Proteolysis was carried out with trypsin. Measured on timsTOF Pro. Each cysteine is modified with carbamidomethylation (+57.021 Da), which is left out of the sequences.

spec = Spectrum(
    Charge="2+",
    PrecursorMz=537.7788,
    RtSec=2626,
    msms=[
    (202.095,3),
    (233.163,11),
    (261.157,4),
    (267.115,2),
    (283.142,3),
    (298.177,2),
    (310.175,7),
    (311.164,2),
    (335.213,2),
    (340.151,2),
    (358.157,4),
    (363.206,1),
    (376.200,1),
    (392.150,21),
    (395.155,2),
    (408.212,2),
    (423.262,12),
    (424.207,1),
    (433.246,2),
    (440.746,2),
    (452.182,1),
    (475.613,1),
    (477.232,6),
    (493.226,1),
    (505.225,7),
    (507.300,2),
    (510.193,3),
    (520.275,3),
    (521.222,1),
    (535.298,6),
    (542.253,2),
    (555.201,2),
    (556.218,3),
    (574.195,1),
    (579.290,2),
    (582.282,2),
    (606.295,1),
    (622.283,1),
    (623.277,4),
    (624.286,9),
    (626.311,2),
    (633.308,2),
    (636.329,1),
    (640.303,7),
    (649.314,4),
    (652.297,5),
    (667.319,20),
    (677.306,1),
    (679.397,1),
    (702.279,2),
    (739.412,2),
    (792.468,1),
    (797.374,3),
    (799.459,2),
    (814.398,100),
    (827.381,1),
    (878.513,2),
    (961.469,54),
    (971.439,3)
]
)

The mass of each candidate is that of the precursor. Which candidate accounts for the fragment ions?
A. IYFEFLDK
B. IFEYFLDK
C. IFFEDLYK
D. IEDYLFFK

Answer: C
Matched b and y ions per candidate: 1 for A, 3 for B, 7 for C and 3 for D.

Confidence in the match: firm, 99%
Assigned peaks: a2 = 233.163 | b2 = 261.157 | y2 = 310.175 | y3 = 423.262 | int. FEDL = 505.225 | y4-H2O = 520.275 | int. EDLY = 521.222 | y5-H2O = 649.314 | b5 = 652.297 | y5 = 667.319 | y6-NH3 = 797.374 | y6 = 814.398 | y7 = 961.469